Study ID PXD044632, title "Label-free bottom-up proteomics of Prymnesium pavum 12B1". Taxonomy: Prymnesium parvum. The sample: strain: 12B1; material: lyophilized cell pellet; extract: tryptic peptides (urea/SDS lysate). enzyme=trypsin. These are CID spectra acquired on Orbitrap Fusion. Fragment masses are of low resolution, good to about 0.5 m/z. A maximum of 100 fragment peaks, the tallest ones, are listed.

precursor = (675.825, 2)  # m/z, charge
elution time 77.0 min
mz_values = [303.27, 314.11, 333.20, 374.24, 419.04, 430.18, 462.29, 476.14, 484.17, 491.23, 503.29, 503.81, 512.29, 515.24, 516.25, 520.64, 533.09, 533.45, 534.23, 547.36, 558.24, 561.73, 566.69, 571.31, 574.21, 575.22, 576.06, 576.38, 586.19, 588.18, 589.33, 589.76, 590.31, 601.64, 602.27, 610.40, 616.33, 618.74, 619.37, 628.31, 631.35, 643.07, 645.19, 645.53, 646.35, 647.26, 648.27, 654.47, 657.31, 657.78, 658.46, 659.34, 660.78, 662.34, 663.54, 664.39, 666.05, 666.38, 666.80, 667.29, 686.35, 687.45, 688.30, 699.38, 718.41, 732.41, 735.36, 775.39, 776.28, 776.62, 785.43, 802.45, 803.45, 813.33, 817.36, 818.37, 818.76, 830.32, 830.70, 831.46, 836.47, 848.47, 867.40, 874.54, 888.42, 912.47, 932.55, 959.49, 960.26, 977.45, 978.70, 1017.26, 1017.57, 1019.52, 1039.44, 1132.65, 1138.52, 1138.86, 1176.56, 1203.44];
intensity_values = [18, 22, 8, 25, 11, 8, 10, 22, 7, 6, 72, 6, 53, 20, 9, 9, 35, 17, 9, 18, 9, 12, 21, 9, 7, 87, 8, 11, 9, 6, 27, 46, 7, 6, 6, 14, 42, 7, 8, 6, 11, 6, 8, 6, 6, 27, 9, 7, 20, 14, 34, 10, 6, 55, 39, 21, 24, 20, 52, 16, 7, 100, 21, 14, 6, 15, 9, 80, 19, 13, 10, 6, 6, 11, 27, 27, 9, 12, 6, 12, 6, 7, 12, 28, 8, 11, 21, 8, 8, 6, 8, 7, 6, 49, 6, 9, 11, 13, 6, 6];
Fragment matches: y3 +GAR 303.27; y4 +A 374.24; y5 +E 503.29; y6 +I 616.33; y7 +A 687.45; y8 +M 818.37; y9 +N 932.55; y10 +S 1019.52; y11 +I 1132.65; y12^2+ +S 610.40; b5 533.09; b7 +MA 735.36; b8 +I 848.47; b9 +E 977.45; b12 +AGA 1176.56; b3-H2O 314.11; b5-H2O 515.24; b6-NH3 647.26; b7-NH3 718.41; b8-H2O 830.32; b9-H2O 959.49; precursor-H2O^2+ 666.80; b6-NH3 13C 648.27; y7 13C 688.30
ID: MSISNMAIEAGAR
Chance of being right: 0.99
Other possibilities: none close
Molecular formula: C54H95N17O19S2; Theoretical neutral mass: 1349.6432 Da; Intensity explained: 35%; Bonds covered: 11 of 12; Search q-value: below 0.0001; Measured neutral mass: 1349.635 Da; Order taken from the database: G11-A12